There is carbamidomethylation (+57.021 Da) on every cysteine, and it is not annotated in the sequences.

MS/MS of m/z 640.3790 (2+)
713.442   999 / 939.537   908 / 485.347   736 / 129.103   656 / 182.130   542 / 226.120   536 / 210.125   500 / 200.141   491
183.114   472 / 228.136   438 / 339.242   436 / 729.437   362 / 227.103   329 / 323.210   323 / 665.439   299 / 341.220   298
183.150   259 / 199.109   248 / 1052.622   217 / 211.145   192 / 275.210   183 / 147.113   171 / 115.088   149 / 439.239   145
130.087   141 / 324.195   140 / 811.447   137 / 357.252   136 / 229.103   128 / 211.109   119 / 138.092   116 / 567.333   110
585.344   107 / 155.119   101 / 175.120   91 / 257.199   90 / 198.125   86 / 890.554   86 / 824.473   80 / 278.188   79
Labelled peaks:
147.113 → y1 +K
275.210 → y2 +K
485.347 → y4 +PI
713.442 → y6 +PM
939.537 → y8 +PQ[Deamidated]
1052.622 → y9 +L
228.136 → b2 +QV
341.220 → b3 +L
129.103 → y1-H2O
130.087 → y1-NH3
257.199 → y2-H2O
210.125 → b2-H2O
211.109 → b2-NH3
323.210 → b3-H2O
324.195 → b3-NH3
200.141 → a2
183.150 → int(LP-CO)
199.109 → int(PQ[Deamidated]-CO)
211.145 → int(LP)
227.103 → int(PQ[Deamidated])
229.103 → int(PM)
339.242 → int(PIK)
439.239 → int(PMPI)
567.333 → int(PMPIK)
Peptide matches:
- QVLPQ[Deamidated]PMPIKK (secure)
Modifications: deamidation on Q5; Chemical formula: C59H102N14O15S; Calculated monoisotopic mass: 1278.7370 Da; Precursor error: +5.0 ppm; Bond coverage: 6 of 10; Observed mass: 1278.743 Da; Residues whose order the peaks leave open: Q1-V2, P4-Q5, P6-M7, P8-I9

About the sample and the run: The sample was prepared from Homo sapiens. Protease: trypsin. Spectra were acquired by HCD fragmentation.